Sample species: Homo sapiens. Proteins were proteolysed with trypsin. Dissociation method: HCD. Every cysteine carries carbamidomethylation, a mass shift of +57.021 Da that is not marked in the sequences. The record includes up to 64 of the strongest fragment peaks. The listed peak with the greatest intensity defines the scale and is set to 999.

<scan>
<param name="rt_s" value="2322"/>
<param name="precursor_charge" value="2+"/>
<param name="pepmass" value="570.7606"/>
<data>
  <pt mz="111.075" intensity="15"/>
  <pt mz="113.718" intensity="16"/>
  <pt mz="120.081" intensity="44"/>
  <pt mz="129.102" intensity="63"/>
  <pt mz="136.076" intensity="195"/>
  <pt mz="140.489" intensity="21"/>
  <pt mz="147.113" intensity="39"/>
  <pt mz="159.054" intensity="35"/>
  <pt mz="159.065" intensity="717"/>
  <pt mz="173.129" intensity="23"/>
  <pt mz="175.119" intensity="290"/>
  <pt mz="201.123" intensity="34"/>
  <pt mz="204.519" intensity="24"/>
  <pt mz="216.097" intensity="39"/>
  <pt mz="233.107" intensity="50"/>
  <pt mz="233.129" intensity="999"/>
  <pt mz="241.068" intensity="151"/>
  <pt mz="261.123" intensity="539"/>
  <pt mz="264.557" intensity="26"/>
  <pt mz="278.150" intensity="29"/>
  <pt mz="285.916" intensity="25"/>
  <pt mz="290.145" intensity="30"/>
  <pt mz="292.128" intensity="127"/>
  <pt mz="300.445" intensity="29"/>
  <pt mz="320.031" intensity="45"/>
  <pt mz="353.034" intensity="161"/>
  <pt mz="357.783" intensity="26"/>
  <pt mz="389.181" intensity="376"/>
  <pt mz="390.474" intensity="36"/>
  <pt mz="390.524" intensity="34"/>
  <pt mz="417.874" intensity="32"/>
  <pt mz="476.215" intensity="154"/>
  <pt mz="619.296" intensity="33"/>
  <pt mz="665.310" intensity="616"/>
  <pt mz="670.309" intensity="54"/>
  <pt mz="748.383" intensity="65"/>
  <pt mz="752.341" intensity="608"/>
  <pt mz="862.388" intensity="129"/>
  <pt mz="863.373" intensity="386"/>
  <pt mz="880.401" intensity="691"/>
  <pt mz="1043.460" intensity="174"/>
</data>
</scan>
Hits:
#1 PYQSPFMDR (confident)
Modifications: none
Explained intensity: 75%
From protein: DNA repair protein complementing XP-C cells (XPC, Q01831)
Ion assignments: [(120.081, "immonium F"), (136.076, "immonium Y"), (175.119, "y1"), (216.097, "int. QS"), (233.129, "a2"), (261.123, "b2"), (290.145, "y2"), (292.128, "int. YQ"), (389.181, "b3"), (476.215, "b4"), (665.310, "y5"), (752.341, "y6"), (862.388, "y7-H2O"), (863.373, "y7-NH3"), (880.401, "y7"), (1043.460, "y8")]